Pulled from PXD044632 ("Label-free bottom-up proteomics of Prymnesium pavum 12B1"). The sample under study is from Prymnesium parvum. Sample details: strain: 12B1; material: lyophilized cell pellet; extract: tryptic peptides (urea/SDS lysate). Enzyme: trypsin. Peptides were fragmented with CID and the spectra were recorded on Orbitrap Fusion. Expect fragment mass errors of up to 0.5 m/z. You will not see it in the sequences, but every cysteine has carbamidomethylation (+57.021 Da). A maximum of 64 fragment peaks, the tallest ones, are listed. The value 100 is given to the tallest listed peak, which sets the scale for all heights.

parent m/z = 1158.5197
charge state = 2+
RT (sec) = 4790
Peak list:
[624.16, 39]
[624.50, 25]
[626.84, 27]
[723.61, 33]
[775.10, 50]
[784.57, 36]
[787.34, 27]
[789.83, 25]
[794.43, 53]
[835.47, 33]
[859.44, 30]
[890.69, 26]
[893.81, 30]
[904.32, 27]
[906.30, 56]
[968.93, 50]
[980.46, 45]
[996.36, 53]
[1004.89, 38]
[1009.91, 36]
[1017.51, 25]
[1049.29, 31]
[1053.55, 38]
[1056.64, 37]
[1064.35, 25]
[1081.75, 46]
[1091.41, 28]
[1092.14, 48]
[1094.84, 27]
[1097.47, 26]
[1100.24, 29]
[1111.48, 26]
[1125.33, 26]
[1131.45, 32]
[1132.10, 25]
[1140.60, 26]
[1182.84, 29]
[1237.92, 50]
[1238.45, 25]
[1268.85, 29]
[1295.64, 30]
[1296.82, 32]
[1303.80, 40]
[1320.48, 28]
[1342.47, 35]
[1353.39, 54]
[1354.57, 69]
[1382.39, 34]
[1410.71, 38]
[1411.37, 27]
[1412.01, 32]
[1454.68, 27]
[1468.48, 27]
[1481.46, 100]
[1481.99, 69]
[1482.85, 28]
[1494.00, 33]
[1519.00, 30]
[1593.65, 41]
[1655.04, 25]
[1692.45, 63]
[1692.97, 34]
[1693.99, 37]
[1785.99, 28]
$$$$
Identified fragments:
m/z 624.16: y6
m/z 794.43: y8 +AV
m/z 996.36: y10 +AM
m/z 1111.48: y11 +D
m/z 1353.39: y14 +GGQ
m/z 1410.71: y15 +G
m/z 1481.46: y16 +A
m/z 835.47: b7
m/z 906.30: b8 +A
m/z 1320.48: b13
m/z 1593.65: b16 +AMA
m/z 1692.45: b17 +V
Top candidate: SDCPYVIAGGGQDAMAVTTTSSK 0.90
PTMs: only the fixed ones; Chemical formula: C95H154N26O37S2; Error: -7.0 ppm; Explained intensity: 25%; Bonds covered: 8 of 22; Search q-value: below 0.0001; Precursor neutral mass: 2315.025 Da; Stretches of unproven order: S1-I7, G10-Q12, A14-M15, T18-K23